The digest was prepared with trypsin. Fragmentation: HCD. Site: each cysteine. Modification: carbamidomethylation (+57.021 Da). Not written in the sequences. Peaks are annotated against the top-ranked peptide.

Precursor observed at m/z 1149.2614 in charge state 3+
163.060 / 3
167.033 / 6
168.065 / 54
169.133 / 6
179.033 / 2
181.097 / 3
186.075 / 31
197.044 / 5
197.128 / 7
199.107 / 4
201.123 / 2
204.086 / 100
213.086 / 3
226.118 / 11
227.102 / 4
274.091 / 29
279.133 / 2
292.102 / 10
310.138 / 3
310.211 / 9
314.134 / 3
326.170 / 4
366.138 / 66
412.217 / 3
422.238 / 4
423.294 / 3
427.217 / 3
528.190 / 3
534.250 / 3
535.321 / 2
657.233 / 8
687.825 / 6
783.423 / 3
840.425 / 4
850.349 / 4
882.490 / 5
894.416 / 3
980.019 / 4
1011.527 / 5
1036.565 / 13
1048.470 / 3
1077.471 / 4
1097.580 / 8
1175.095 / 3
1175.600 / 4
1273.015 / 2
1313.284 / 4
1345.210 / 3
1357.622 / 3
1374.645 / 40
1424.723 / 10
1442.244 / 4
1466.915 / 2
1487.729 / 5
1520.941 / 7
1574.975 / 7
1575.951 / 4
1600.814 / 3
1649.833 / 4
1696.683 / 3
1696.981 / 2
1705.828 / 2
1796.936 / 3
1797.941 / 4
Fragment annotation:
534.25	y(5)+
850.35	y(8)+ +NSD
1077.47	y(10)+ +NI
1374.65	y(13)+ +PSI
687.83	y(13)++
1487.73	y(14)+ +I
1600.81	y(15)+ +L
1796.94	y(17)+ +PV
1011.53	y(19)++ +PQ
1175.10	y(22)++ +PTE
783.42	b(7)+
882.49	b(8)+ +V
1097.58	b(10)+ +SQ
1424.72	b(13)+ +PTE
1649.83	b(15)+ +PQ
980.02	b(18)++ +PVL
1036.57	b(19)++ +I
1357.62	y(13)-NH3+
310.21	internal-PVL
326.17	internal-PEV
412.22	internal-VSQP
422.24	internal-PQPV
423.29	internal-PVLI
427.22	internal-PEVT
535.32	internal-PQPVL
1175.60	y(22)++ isotope
1797.94	y(17)+ isotope
Candidates, best first: {"KEPEVTVVSQPTEPQPVLIPSININSDSGENK": "strong, 90%"}
Formula: C149H245N39O54
Error: -0.0 ppm
Intensity explained: 28%
Neutral mass: 3444.762 Da
Residues whose order the peaks leave open: K1-V7, S9-Q10, P11-E13, P14-Q15, P16-V17, P20-I22, N23-I24, N25-D27, S28-K32